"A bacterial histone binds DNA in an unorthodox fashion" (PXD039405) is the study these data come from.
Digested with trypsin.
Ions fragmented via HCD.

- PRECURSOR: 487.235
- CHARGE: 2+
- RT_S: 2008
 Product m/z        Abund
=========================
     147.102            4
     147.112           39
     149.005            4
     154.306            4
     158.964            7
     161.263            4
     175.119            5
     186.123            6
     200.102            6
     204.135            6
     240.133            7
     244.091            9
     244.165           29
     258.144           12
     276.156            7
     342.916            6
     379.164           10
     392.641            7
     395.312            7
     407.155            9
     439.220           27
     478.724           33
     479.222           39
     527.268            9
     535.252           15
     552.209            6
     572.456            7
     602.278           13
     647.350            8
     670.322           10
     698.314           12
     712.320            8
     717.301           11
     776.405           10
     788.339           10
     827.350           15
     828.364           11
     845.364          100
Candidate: KGADYYEK
ID confidence: firm
Other possibilities: n/a
Modified residues: none | Bonds covered: 7 of 7 | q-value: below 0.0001 | Protein's organism: Bdellovibrio bacteriovorus | Residues whose order the peaks leave open: none
Ions assigned:
147.112  y1
186.123  b2
240.133  b3-NH3
244.091  GAD internal
258.144  y2-H2O
276.156  y2
407.155  GADY internal
439.220  y3
478.724  prec-NH3^2+
479.222  prec-NH3^2+ iso1
535.252  b5
602.278  y4
698.314  b6
717.301  y5
788.339  y6
827.350  b7
845.364  y7